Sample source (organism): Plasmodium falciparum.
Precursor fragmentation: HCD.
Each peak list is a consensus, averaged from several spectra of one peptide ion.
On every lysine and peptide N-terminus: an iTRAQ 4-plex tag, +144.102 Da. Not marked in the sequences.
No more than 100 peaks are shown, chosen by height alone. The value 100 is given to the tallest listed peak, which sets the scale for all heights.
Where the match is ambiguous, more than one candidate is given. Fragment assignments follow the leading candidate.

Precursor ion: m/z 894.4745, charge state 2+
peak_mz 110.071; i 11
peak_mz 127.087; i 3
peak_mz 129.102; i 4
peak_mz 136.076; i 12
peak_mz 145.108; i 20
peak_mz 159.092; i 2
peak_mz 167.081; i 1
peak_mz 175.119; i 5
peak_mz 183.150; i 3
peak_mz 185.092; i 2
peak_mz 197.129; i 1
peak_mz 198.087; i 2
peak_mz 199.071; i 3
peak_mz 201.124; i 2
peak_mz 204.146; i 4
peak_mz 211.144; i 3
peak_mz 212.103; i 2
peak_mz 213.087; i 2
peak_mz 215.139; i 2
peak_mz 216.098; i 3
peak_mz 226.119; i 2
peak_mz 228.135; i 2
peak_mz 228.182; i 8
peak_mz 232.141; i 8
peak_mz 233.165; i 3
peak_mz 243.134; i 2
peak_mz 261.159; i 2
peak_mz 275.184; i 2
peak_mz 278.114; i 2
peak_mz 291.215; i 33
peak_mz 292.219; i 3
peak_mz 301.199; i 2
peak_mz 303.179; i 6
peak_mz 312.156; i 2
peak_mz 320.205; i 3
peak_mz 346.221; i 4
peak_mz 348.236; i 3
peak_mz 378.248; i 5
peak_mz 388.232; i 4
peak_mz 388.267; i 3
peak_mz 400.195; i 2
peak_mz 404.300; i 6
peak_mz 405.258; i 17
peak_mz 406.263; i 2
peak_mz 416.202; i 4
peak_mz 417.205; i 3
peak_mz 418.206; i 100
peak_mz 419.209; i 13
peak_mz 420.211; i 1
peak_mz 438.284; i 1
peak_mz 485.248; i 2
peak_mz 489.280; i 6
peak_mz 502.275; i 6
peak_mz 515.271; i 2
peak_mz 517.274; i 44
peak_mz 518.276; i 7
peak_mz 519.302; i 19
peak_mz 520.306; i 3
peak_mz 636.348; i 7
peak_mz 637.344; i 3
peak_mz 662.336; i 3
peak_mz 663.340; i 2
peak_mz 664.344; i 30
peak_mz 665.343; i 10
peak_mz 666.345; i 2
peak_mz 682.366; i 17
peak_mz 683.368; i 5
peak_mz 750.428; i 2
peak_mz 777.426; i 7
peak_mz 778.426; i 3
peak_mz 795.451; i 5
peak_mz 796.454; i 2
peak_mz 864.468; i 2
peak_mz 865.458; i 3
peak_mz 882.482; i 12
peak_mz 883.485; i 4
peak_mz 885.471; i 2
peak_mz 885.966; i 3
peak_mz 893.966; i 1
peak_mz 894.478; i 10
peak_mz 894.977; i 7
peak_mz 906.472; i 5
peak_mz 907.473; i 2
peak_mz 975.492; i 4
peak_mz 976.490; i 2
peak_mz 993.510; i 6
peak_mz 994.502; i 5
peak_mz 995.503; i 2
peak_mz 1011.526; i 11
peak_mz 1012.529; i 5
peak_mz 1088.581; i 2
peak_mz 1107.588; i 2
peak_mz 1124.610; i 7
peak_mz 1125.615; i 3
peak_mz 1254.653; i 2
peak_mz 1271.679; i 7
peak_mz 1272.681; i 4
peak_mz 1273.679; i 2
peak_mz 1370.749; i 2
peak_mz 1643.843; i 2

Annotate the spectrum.
y1 +K = 291.215; y2 +N = 405.258; y3 +N = 519.302; y4 +Y = 682.366; y5 +L = 795.451; y6 +S = 882.482; y7 +E = 1011.526; y8 +I = 1124.610; y9 +F = 1271.679; y9²⁺ = 636.348; y10 +V = 1370.749; b1 +S = 232.141; b2 +A = 303.179; b3 +D = 418.206; b4 +V = 517.274; b5 +F = 664.344; b6 +I = 777.426; b7 +E = 906.472; b8 +S = 993.510; y2-NH3 = 388.232; y3-NH3 = 502.275; y6-H2O = 864.468; y6-NH3 = 865.458; y8-NH3 = 1107.588; y9-NH3 = 1254.653; b3-H2O = 400.195; b8-H2O = 975.492; b9-H2O = 1088.581; a1 = 204.146; a2 = 275.184; a4 = 489.280; parent-H2O²⁺ = 885.471; parent-NH3²⁺ = 885.966; parent²⁺ = 894.478; internal SL = 201.124; internal IE-CO = 215.139; internal FI-CO = 233.165; internal IE = 243.134; internal FI = 261.159; internal YN = 278.114; imm. Y = 136.076; tag ion = 145.108; y1 M+1 = 292.219; y2 M+1 = 406.263; b3 M+1 = 419.209; b3 M+2 = 420.211; b4 M+1 = 518.276; y3 M+1 = 520.306; b5 M+1 = 665.343; b5 M+2 = 666.345; y4 M+1 = 683.368; b6 M+1 = 778.426; y5 M+1 = 796.454; y6 M+1 = 883.485; parent²⁺ M+1 = 894.977; b7 M+1 = 907.473; b8-H2O M+1 = 976.490; b8 M+1 = 994.502; b8 M+2 = 995.503; y7 M+1 = 1012.529; y8 M+1 = 1125.615; y9 M+1 = 1272.681; y9 M+2 = 1273.679

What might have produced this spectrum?
SADVFIESLYNNK
Confidence: 99%
Competing matches: none

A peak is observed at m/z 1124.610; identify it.
Ion: y8. m/z: 1124.610. Corresponds to the last 8 residues (IESLYNNK), charge 1+.